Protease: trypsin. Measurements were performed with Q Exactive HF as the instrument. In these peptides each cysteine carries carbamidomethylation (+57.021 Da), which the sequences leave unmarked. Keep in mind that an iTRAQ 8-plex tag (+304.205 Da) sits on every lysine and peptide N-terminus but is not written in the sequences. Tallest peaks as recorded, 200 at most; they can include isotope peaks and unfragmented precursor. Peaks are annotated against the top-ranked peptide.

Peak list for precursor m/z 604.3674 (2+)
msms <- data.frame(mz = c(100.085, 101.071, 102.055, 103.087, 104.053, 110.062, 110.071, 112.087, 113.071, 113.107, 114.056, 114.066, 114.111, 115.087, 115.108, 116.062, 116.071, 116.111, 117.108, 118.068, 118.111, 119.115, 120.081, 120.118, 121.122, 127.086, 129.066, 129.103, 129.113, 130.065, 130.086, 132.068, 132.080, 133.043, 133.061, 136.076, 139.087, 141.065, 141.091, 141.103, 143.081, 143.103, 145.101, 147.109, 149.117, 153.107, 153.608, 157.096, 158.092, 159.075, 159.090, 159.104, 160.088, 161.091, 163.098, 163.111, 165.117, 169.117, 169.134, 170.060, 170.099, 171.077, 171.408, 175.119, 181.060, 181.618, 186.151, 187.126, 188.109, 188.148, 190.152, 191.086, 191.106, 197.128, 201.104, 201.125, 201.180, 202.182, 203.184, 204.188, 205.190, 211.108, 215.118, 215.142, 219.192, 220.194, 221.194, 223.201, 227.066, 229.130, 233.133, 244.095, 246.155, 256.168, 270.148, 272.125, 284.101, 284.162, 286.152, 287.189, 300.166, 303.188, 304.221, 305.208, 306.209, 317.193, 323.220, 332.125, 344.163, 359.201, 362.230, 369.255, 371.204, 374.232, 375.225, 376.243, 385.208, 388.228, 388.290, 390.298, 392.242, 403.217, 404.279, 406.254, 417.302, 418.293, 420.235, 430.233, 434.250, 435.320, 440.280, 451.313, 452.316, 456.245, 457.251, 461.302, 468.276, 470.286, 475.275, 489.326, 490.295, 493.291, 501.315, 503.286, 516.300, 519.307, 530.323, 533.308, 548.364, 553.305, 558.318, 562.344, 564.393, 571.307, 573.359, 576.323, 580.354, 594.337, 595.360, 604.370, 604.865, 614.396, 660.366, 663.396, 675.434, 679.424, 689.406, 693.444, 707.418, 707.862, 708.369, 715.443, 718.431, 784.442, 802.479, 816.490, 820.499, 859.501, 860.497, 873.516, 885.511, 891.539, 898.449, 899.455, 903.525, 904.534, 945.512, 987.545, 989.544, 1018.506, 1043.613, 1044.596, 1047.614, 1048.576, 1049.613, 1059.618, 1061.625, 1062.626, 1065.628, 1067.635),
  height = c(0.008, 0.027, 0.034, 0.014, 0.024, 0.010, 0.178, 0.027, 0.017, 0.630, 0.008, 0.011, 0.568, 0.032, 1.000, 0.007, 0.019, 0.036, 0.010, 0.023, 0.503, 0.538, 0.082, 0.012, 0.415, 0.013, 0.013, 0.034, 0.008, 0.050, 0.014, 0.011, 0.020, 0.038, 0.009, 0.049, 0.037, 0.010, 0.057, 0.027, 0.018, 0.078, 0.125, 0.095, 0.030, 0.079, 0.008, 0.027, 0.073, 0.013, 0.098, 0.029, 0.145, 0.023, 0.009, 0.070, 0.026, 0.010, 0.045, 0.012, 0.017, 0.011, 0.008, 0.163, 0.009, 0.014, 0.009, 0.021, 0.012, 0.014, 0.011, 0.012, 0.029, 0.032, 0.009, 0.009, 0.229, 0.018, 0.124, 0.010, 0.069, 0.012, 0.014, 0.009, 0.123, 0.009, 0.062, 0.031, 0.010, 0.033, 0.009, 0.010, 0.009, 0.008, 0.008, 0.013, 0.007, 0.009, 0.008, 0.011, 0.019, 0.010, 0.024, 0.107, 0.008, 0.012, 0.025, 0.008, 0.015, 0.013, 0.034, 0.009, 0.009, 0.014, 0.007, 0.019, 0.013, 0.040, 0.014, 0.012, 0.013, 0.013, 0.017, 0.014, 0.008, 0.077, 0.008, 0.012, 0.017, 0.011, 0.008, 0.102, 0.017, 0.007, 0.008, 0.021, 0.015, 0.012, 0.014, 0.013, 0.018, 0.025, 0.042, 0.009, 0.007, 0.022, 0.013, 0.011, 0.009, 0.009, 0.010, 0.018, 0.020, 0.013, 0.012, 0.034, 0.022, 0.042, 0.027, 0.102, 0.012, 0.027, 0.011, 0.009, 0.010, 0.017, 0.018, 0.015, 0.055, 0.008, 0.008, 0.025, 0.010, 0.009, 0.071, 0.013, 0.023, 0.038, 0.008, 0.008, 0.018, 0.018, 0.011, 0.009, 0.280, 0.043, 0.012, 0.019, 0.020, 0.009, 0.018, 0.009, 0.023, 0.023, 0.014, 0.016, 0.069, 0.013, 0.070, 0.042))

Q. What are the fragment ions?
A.
| m/z | ion |
|---|---|
| 112.087 | Imm-R-NH3 |
| 113.107 | reporter |
| 114.111 | reporter |
| 115.108 | reporter |
| 116.111 | reporter |
| 117.108 | reporter |
| 118.111 | reporter |
| 119.115 | reporter |
| 120.118 | reporter |
| 121.122 | reporter |
| 129.113 | Imm-R |
| 158.092 | y1-NH3+ |
| 175.119 | y1+ |
| 229.130 | y2-NH3+ |
| 246.155 | y2+ |
| 300.166 | y3-NH3+ |
| 305.208 | whole tag |
| 306.209 | whole tag iso1 |
| 317.193 | y3+ |
| 371.204 | y4-NH3+ |
| 388.228 | y4+ |
| 406.254 | b1+ |
| 475.275 | b2-H2O+ |
| 493.291 | b2+ |
| 501.315 | y5+ |
| 576.323 | b3-H2O+ |
| 594.337 | b3+ |
| 595.360 | precursor-H2O++ |
| 604.370 | precursor++ |
| 614.396 | y6+ |
| 679.424 | a4+ |
| 689.406 | b4-H2O+ |
| 707.418 | b4+ |
| 715.443 | y7+ |
| 802.479 | y8+ |
| 820.499 | b5+ |
| 873.516 | b6-H2O+ |
| 891.539 | b6+ |

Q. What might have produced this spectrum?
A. TSTILAAAR (very strong, 99%)

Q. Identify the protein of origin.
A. Replication factor C subunit 4 (RFC4, A0A452FFQ5), residues 85 to 93; it is shared, with other genes numbering 2.

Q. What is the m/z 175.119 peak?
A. m/z 175.119, ion y1+, the last residue (R), charge 1+.